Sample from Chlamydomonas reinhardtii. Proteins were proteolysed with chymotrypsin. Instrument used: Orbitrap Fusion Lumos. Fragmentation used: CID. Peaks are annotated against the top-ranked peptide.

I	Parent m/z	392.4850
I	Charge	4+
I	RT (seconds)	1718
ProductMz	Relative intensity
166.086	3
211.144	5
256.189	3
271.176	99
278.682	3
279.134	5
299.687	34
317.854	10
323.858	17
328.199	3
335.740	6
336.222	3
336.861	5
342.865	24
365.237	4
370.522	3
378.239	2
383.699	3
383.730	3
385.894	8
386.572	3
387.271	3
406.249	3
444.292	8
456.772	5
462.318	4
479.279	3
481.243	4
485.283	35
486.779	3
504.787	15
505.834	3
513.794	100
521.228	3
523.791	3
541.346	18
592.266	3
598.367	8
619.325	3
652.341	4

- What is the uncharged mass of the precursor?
  Evaluating 4 × (m/z − 1.00728) gives 1565.911 Da.

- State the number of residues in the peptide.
  15 amino acid residues.

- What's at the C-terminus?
  It is leucine or isoleucine (L/I).

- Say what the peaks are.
  y3 = 387.271, y4 = 444.292, y5 = 541.346, y5 2+ = 271.176, y6 = 598.367, y6 2+ = 299.687, y7 2+ = 328.199, b7 2+ = 406.249, b8 2+ = 456.772, b9 2+ = 485.283, b9 3+ = 323.858, b10 2+ = 513.794, b10 3+ = 342.865, b14 3+ = 479.279, b10-H2O 2+ = 504.787

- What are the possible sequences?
  RRSIIANTGGPGVRL
Confidence: 0.99
Next best: none close